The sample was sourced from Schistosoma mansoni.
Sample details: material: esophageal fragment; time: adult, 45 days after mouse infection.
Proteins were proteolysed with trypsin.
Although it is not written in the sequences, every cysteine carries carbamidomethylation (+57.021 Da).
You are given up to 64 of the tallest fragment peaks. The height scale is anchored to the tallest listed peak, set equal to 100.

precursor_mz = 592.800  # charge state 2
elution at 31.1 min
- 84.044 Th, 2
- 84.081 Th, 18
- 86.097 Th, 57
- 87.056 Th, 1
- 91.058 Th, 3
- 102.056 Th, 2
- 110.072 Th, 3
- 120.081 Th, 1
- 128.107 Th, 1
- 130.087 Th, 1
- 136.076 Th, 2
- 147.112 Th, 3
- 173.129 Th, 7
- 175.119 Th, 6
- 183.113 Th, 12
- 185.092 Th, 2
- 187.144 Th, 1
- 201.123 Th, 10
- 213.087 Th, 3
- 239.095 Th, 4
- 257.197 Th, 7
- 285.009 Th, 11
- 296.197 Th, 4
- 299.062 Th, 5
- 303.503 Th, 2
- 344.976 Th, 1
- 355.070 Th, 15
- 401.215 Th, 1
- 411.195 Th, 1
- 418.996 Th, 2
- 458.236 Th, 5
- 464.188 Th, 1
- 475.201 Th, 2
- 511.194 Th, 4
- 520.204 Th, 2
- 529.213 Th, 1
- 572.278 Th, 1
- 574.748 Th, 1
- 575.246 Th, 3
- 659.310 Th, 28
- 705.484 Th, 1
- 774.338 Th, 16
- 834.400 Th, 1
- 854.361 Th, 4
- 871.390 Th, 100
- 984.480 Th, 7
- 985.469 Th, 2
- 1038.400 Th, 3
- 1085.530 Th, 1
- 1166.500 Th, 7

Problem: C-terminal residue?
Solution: Arginine [R].

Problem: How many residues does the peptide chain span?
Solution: It has 11 residues.

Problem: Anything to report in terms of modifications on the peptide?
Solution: No reportable modification.

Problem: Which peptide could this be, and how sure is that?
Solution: VTIPDSNGPER
P(correct): 99%

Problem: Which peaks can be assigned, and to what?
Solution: 175.119 (y(1)); 401.215 (y(3)); 458.236 (y(4)); 572.278 (y(5)); 659.310 (y(6)); 774.338 (y(7)); 871.390 (y(8)); 984.480 (y(9)); 1085.530 (y(10)); 201.123 (b(2)); 854.361 (y(8)-17); 183.113 (b(2)-18); 296.197 (b(3)-18); 173.129 (a(2)); 185.092 (int. PD-28); 213.087 (int. PD); 84.044 (imm. E-18); 86.097 (imm. L/I); 87.056 (imm. N); 102.056 (imm. E)

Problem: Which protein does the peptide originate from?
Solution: Putative heterogeneous nuclear ribonucleoprotein k (G4VAG9), residues 42 to 52.